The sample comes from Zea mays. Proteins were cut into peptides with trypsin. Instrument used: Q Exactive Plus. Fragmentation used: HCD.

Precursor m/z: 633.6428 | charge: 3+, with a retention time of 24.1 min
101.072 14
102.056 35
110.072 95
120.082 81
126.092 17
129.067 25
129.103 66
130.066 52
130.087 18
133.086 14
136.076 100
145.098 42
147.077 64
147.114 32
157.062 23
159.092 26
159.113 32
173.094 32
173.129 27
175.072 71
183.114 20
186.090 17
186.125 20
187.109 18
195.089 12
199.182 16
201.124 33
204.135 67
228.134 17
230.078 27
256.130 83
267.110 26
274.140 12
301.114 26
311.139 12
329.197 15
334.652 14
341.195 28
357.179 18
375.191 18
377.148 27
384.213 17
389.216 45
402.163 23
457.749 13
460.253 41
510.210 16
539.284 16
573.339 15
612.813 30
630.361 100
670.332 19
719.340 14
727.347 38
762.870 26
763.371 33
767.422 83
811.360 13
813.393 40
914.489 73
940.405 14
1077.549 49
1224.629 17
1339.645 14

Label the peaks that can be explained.
m/z 136.076: Y immonium
m/z 630.361: y7
m/z 110.072: H immonium
m/z 767.422: y8
m/z 256.130: b3-H2O
m/z 120.082: F immonium
m/z 914.489: y9
m/z 175.072: b2
m/z 204.135: y2
m/z 129.103: y1-H2O
m/z 147.077: a2
m/z 1077.549: y10
m/z 389.216: y4
m/z 145.098: TA-CO internal
m/z 460.253: y5
m/z 813.393: y15++
m/z 727.347: y13++
m/z 763.371: y14++ M+1
m/z 201.124: VT internal
m/z 147.114: y1
m/z 173.094: TA internal
m/z 612.813: y11++
m/z 230.078: ND internal
m/z 173.129: VT-CO internal
m/z 377.148: NDF internal
m/z 301.114: AND internal
m/z 762.870: y14++
m/z 129.067: AG internal
m/z 157.062: b2-H2O
m/z 402.163: TAND internal
m/z 186.125: y2-H2O
m/z 183.114: VT-H2O internal
m/z 670.332: y12++
m/z 130.087: y1-NH3
m/z 375.191: b4
m/z 187.109: y2-NH3
m/z 357.179: b4-H2O
m/z 186.090: AN internal
m/z 384.213: y8++
m/z 1224.629: y11
m/z 539.284: y10++
m/z 573.339: y6
m/z 101.072: Q immonium
m/z 1339.645: y12
m/z 457.749: y9++
m/z 274.140: b3
m/z 311.139: FY internal
m/z 195.089: HG internal

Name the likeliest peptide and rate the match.
SSVTANDFYFHGLAGQGK
P(correct): 99%
Other candidates: -

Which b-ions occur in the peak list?
b2, b3 and b4.

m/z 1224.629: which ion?
The signal at m/z 1224.629 corresponds to y11, namely the last 11 residues (FYFHGLAGQGK), charge 1+.

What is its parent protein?
Germin-like protein (glp1, Q6TM44), residues 45 to 62.